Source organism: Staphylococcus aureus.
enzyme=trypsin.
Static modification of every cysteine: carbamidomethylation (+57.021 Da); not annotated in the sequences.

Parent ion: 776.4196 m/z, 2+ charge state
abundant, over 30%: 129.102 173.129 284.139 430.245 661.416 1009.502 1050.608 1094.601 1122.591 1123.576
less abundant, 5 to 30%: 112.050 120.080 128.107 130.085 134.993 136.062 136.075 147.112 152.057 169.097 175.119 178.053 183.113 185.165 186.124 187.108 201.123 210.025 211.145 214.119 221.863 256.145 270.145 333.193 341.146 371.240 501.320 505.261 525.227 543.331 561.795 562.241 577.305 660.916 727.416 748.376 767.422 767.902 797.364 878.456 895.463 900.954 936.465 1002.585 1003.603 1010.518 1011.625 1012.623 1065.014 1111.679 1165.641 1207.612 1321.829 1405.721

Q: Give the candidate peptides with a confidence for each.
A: LVADRNPENLPWK
Certainty: 0.99
Alternatives: none in contention

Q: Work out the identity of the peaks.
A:
b10 1122.591
y3 430.245
a10 1094.601
y1-18 129.102
b9 1009.502
y1 147.112
a2 185.165
b8 895.463
parent-17^2 767.902
y9^2 577.305
y4 543.331
parent-18^2 767.422
b9^2 505.261
y2 333.193
b12 1405.721
y1-17 130.085
b10^2 561.795
internal NPE 341.146

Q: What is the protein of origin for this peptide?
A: Glyceraldehyde-3-phosphate dehydrogenase 2 (gapA2, P64180), residues 74 to 86.

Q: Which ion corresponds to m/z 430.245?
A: For m/z 430.245, the assignment is y3: the last 3 residues (PWK), charge 1+.

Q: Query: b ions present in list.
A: b8, b9, b10 and b12.

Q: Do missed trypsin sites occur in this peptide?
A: missed=1; after R5.